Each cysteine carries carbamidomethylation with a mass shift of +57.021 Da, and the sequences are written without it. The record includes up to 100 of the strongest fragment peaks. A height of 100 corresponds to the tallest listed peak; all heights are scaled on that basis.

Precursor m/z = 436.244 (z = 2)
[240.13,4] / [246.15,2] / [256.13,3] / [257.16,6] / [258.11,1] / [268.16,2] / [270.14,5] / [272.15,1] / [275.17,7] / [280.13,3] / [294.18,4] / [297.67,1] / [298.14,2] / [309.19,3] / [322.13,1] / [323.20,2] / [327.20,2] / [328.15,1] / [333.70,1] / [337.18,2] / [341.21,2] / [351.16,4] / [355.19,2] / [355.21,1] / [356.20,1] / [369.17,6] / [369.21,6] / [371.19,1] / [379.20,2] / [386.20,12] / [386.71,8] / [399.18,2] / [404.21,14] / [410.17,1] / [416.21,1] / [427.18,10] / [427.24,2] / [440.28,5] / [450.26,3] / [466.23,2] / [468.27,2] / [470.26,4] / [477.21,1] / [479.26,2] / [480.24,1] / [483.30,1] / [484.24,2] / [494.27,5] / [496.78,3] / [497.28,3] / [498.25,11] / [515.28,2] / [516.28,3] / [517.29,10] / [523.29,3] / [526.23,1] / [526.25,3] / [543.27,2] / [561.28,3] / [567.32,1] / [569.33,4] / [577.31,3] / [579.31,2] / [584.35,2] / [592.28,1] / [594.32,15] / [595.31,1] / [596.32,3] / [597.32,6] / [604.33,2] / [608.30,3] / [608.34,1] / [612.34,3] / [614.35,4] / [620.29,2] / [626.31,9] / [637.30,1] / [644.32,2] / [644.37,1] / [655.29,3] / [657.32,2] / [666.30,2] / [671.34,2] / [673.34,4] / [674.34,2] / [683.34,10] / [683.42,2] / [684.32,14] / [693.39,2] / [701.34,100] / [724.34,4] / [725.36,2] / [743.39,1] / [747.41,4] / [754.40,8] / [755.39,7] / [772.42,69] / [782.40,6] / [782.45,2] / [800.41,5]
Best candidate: VVS(-h2o)SIEQK 75% or VVSS(-h2o)IEQK 10%
These differ only in where the modification sits.
Observed mass: 870.473 Da
Peak labels under the best match: 772.42 [y7], 404.21 [y3], 386.20 [y3-H2O], 517.29 [y4], 386.71 [y7++], 754.40 [y7-H2O], 275.17 [y2], 755.39 [y7-NH3], 597.32 [b6], 369.21 [int(VS(-h2o)SI)], 270.14 [int(S(-h2o)SI)], 673.34 [y6], 569.33 [a6], 256.13 [int(VS(-h2o)S)], 327.20 [a4], 355.19 [b4], 427.24 [parent-H2O++], 268.16 [b3], 399.18 [int(S(-h2o)SIE)], 604.33 [y5], 579.31 [b6-H2O], 337.18 [y6++], 371.19 [int(IEQ)]

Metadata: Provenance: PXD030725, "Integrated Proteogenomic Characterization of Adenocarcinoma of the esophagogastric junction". The origin of the sample is Homo sapiens. Proteomic and phosphoproteomic profiling of esophagogastric junction adenocarcinoma tumors and paired normal adjacent tissues from patients. The design supports tumor versus normal adjacent tissue comparisons and comparison of proteomic subtypes among tumors. Sample conditions: material: esophagogastric junction tissue. Proteolytic enzyme: trypsin. Mass spectrometer used: autoflex.